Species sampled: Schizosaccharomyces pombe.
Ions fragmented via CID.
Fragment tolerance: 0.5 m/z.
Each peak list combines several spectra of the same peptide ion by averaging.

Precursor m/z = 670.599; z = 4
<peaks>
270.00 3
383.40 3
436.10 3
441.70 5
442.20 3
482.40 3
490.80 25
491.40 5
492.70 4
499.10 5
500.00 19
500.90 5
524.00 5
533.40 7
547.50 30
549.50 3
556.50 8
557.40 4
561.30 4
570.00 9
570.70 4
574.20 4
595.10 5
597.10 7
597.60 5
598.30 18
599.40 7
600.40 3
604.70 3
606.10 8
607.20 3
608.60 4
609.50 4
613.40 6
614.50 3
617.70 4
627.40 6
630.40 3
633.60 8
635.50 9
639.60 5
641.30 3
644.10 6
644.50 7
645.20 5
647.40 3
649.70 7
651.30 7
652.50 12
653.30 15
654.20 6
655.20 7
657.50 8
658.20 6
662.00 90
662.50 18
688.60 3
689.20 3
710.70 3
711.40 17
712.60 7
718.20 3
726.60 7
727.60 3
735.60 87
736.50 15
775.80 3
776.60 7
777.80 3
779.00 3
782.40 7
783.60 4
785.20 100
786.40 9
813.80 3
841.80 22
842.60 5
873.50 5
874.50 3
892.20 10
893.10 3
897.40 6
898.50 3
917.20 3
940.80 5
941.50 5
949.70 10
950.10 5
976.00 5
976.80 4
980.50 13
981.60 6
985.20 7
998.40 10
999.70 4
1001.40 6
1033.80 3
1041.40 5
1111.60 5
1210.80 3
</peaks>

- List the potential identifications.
  RENVVIADTLVFPSHQGGANHVYR
Probability: 0.99

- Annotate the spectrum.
  574.20 (y4); 873.50 (y8); 1001.40 (y9); 570.00 (y10(2+)); 662.00 (y12(2+)); 735.60 (y13(2+)); 785.20 (y14(2+)); 892.20 (y16(2+)); 949.70 (y17(2+)); 633.60 (y17(3+)); 598.30 (b5); 711.40 (b6); 782.40 (b7); 897.40 (b8); 998.40 (b9); 500.00 (b9(2+)); 1111.60 (b10); 556.50 (b10(2+)); 980.50 (b9-H2O); 490.80 (y13(3+) or b9-H2O(2+)); 653.30 (y12-NH3(2+) or y12-H2O(2+)); 841.80 (y15(2+) or y23(3+)); 599.40 (b5 iso1); 712.60 (b6 iso1); 783.60 (b7 iso1); 874.50 (y8 iso1); 898.50 (b8 iso1); 981.60 (b9-H2O iso1)

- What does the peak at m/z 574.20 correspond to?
  Ion: y4. m/z: 574.20. Corresponds to the last 4 residues (HVYR), charge 1+.

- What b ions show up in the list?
  b5, b6, b7, b8, b9 and b10.

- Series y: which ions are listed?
  y4, y8, y9, y10, y12, y13, y14, y16 and y17.

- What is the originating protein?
  NADP-dependent 3-hydroxy acid dehydrogenase (SPAC521.03, Q9P7B4), residues 233 to 256.